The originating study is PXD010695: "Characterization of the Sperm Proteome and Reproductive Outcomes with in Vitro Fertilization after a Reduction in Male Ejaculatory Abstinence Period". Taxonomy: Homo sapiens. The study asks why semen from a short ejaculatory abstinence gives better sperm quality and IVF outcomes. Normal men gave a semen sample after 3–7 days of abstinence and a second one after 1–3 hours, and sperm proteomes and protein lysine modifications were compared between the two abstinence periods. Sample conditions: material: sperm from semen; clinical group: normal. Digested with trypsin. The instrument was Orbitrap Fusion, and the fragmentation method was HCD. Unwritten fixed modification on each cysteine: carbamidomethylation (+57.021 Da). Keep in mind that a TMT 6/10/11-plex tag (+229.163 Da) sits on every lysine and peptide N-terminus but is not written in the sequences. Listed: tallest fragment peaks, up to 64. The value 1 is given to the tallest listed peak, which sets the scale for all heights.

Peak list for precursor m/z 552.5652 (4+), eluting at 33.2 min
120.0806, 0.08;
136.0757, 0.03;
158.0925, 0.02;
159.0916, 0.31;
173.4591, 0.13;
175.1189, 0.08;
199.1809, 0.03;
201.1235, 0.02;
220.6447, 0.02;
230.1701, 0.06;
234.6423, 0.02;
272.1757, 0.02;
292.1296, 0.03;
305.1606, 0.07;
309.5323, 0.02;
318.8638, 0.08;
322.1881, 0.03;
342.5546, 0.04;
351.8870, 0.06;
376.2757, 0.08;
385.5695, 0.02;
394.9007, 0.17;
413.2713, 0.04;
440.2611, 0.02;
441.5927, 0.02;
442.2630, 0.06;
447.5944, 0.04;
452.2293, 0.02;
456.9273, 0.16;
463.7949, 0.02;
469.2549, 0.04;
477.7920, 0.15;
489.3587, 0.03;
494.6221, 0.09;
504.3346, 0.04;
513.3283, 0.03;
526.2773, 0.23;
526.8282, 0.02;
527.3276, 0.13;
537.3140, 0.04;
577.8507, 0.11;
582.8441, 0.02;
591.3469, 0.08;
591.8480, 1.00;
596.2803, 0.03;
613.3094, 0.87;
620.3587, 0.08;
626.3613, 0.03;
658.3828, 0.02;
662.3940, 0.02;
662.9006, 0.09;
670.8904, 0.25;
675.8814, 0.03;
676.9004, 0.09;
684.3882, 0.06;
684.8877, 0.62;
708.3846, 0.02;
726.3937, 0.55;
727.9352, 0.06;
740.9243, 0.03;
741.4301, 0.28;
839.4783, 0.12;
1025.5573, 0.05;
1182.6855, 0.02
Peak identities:
591.8480 b(6)²⁺
613.3094 y(5)
684.8877 b(7)²⁺
726.3937 y(6)
159.0916 Imm-W
741.4301 b(8)²⁺
526.2773 y(4)
394.9007 b(6)³⁺
456.9273 b(7)³⁺
477.7920 b(4)²⁺
527.3276 b(5)²⁺
839.4783 y(7)
494.6221 b(8)³⁺
318.8638 b(4)³⁺
175.1189 y(1)
120.0806 Imm-F
305.1606 y(2)-NH3
351.8870 b(5)³⁺
230.1701 cleaved tag
1025.5573 y(8)
413.2713 b(3)²⁺
469.2549 y(3)
292.1296 internal SGF
596.2803 y(5)-NH3
322.1881 y(2)
675.8814 b(7)-H2O²⁺
582.8441 b(6)-H2O²⁺
201.1235 internal IS
452.2293 y(3)-NH3
158.0925 y(1)-NH3
1182.6855 b(6)
708.3846 y(6)-H2O
234.6423 b(2)²⁺
Candidate: THKEVEWLISGFFR
ID confidence: 0.99
Also possible: none
Modifications: only the fixed ones
Molecular formula: C99[13C]8H161N23[15N]2O25
Calculated mass: 2206.2305 Da
Backbone bonds with an ion: 12 of 13
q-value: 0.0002
Source protein: RIIa domain-containing protein 1 (RIIAD1, A6NNX1)
Protein positions: 41-54
Order not shown by the fragments: T1-H2